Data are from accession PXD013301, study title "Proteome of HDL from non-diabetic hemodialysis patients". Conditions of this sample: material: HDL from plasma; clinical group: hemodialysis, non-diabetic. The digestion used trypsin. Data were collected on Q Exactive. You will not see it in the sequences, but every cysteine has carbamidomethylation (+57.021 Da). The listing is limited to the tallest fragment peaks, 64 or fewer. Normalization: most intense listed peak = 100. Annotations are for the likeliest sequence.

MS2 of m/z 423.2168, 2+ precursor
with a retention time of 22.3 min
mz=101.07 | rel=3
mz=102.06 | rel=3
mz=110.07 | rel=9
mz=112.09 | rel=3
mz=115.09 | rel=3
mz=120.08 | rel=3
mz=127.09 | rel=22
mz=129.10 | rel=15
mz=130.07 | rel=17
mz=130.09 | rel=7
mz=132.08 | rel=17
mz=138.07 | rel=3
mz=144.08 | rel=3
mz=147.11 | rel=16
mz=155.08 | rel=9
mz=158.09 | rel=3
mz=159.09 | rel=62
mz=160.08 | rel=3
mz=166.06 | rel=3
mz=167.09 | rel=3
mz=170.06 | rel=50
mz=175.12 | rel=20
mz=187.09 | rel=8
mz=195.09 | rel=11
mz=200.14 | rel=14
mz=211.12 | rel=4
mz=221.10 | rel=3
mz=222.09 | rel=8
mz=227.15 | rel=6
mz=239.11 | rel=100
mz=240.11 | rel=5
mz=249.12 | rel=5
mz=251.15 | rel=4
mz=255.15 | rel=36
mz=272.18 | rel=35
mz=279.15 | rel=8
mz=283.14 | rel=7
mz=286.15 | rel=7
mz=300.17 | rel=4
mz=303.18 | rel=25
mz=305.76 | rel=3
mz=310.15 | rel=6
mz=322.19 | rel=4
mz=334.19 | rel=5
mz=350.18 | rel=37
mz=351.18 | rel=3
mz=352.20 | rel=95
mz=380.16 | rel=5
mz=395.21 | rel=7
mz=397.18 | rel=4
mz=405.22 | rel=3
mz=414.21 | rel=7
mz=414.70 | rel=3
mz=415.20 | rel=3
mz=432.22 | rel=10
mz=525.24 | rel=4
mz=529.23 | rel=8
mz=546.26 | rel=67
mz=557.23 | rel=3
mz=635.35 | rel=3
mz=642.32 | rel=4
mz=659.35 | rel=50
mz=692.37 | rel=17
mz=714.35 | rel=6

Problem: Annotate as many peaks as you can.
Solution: y1 at 175.12, y2 at 303.18, y5 at 546.26, y6 at 659.35, b2 at 300.17, y1-NH3 at 158.09, y2-NH3 at 286.15, y5-NH3 at 529.23, y6-NH3 at 642.32, b5-H2O at 525.24, a2 at 272.18, p-H2O²⁺ at 414.21, p-NH3²⁺ at 414.70, immonium Q at 101.07, immonium R-NH3 at 112.09, immonium W at 159.09, p-NH3²⁺ 13C at 415.20

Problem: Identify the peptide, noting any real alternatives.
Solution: WIADGQR
Chance of being right: 95%

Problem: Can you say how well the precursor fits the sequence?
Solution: The computed m/z is 423.2169; the error is therefore -0.1 ppm.

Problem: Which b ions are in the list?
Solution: b2.

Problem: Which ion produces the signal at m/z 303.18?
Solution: That peak, m/z 303.18, is y2: the last 2 residues (QR), charge 1+.